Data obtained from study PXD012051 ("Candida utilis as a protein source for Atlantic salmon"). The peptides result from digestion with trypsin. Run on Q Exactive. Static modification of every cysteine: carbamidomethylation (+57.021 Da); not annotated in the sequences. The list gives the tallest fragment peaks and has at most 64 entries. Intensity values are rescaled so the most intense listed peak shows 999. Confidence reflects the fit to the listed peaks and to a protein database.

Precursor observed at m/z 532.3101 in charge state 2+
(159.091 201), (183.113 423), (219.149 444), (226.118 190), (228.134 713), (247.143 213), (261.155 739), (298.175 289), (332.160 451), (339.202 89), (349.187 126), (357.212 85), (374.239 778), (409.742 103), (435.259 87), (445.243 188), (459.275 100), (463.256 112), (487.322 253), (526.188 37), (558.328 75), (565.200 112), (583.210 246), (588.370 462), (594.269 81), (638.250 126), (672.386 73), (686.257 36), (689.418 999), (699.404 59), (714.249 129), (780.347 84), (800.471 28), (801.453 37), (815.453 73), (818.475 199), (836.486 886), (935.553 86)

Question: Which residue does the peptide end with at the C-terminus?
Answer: Lysine (K).

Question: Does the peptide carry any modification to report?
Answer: No reportable modification.

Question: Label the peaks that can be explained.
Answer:
m/z 219.149: internal VF-CO
m/z 228.134: b3
m/z 247.143: internal VF
m/z 261.155: y2
m/z 357.212: y3-NH3
m/z 374.239: y3
m/z 409.742: y7-H2O++
m/z 459.275: y8-H2O++
m/z 463.256: internal FTTI
m/z 487.322: y4
m/z 588.370: y5
m/z 672.386: y6-NH3
m/z 689.418: y6
m/z 818.475: y7-H2O
m/z 836.486: y7
m/z 935.553: y8

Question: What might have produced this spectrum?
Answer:
- GAVFTTILNK (prob. 0.99)

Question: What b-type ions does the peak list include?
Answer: b3.

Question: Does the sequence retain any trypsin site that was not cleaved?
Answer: No missed cleavages.

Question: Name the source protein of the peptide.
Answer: Apolipoprotein B-100 (LOC106571178, A0A1S3M854), residues 1993 to 2002.

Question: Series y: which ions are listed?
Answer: y2, y3, y4, y5, y6, y7 and y8.